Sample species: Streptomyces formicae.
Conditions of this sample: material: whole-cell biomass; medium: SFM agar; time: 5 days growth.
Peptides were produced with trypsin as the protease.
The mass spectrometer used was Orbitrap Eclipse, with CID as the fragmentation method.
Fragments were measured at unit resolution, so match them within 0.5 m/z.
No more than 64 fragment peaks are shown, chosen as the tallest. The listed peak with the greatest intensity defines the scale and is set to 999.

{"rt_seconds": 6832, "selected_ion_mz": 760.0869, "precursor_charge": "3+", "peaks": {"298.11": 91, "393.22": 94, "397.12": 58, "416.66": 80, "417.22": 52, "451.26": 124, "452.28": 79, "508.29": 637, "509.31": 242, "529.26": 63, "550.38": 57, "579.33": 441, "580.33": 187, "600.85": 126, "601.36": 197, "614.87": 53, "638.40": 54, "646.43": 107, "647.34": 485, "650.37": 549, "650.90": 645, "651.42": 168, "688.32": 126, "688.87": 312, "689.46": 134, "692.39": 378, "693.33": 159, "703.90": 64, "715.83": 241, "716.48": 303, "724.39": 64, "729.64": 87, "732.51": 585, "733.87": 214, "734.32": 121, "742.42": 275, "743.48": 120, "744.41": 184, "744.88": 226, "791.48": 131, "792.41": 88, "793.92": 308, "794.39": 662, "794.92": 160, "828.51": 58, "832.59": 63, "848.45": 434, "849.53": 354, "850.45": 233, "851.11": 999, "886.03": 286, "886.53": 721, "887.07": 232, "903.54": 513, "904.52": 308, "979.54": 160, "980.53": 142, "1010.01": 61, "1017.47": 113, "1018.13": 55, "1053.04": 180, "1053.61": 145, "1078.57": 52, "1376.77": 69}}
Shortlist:
  [+304.2071]-ITIEAAPAEVMGVIADFAR [almost certain]
PTMs: a TMTpro tag on the N-terminus
Theoretical neutral mass: 2277.2363 Da
Precursor mass error: +1.1 ppm
Explained intensity: 44%
Bond coverage: 12 of 18
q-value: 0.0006
Organism: Streptomyces formicae
Peptide ends: one end was not made by the enzyme
Order not shown by the fragments: I1-A5, P7-E9
Peak identities: y3+ 393.22, y4+ 508.29, y5+ 579.33, y6+ 692.39, y7+ 791.48, y8+ 848.45, y9+ 979.54, y10+ 1078.57, y13++ 688.32, b5+ 832.59, b6+ 903.54, b9++ 600.85, b10++ 650.37, b11++ 715.83, b12++ 744.88, b13++ 794.39, b15++ 886.03, b17++ 1017.47, b18++ 1053.04, b8-H2O+ 1053.61, y4+ isotope 509.31, y5+ isotope 580.33, y6+ isotope 693.33, b6+ isotope 904.52